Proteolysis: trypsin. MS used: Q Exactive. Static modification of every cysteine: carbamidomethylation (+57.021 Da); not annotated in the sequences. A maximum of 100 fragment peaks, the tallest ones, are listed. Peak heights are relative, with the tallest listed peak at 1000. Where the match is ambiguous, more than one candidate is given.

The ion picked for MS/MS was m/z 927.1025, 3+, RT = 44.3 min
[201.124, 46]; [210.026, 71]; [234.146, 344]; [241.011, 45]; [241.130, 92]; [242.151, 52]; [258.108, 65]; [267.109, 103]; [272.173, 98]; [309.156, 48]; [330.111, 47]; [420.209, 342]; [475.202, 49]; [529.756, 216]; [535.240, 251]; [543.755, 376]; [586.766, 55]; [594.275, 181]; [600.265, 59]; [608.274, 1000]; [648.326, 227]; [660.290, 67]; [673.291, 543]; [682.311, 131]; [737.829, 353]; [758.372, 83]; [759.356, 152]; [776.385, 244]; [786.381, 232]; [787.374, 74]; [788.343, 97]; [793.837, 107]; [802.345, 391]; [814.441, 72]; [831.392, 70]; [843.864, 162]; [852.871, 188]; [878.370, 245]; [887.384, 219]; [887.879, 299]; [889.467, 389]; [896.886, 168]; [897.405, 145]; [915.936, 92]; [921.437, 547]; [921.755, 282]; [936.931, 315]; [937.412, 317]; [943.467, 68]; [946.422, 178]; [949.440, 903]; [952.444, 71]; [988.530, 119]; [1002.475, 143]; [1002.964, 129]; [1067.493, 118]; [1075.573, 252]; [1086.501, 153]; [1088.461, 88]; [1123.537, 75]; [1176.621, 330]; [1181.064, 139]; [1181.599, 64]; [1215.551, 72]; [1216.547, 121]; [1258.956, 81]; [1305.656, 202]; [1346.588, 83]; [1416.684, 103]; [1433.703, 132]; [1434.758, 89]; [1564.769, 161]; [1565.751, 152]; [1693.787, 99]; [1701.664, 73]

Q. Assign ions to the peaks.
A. {"234.146": "y2", "420.209": "y4", "535.240": "y5", "648.326": "y6", "776.385": "y7", "889.467": "y8", "988.530": "y9", "1075.573": "y10", "1176.621": "y11", "1305.656": "y12", "1433.703": "y13", "1564.769": "y14", "1693.787": "y15", "915.936": "y16++", "673.291": "b6", "786.381": "b7", "949.440": "b8", "1086.501": "b9", "543.755": "b9++", "1215.551": "b10", "608.274": "b10++", "1346.588": "b11", "737.829": "b12++", "802.345": "b13++", "852.871": "b14++", "1002.475": "b17++", "758.372": "y7-H2O", "759.356": "y7-NH3", "1416.684": "y13-NH3", "241.130": "b2-NH3", "793.837": "b13-NH3++", "843.864": "b14-H2O++", "887.384": "b15-H2O++", "887.879": "b15-NH3++", "936.931": "b16-H2O++", "937.412": "b16-NH3++", "921.437": "precursor-NH3+++", "242.151": "int(IQ)", "258.108": "int(QE)", "267.109": "int(HE)"}

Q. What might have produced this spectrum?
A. TREGNDLYHEMQETSVIQLDGESK
Probability: 99%